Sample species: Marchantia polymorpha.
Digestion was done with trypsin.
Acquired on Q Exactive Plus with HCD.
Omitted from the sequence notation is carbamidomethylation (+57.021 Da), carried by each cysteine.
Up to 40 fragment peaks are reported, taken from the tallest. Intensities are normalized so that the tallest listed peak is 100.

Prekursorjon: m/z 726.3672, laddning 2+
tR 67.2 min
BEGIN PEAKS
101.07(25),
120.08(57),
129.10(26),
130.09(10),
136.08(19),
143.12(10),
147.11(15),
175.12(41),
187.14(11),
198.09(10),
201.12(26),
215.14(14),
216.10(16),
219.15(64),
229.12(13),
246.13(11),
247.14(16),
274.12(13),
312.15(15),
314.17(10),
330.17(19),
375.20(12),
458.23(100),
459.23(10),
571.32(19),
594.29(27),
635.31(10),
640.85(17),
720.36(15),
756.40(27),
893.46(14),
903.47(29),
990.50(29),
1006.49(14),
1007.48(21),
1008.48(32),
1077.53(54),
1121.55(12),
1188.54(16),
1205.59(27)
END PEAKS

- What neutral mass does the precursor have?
  That works out to 1450.720 Da: (m/z − 1.00728) × 2.

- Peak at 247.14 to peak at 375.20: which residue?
  The separation is 128.06, consistent with glutamine (Q) at residue mass 128.06.

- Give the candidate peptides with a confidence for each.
  #1 FVQSSFNALPADR | very strong

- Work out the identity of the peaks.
  - immonium Q, 101.07
- immonium F, 120.08
- y1, 175.12
- int(QS-H2O), 198.09
- int(QS), 216.10
- a2, 219.15
- b2, 247.14
- b3, 375.20
- y4, 458.23
- y5, 571.32
- y11-H2O++, 594.29
- y7, 756.40
- y8, 903.47
- y9, 990.50
- y10, 1077.53
- y11, 1205.59

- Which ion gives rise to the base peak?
  The ion y4 gives the peak at m/z 458.23; it corresponds to the last 4 residues (PADR), charge 1+.

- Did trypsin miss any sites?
  No missed cleavages.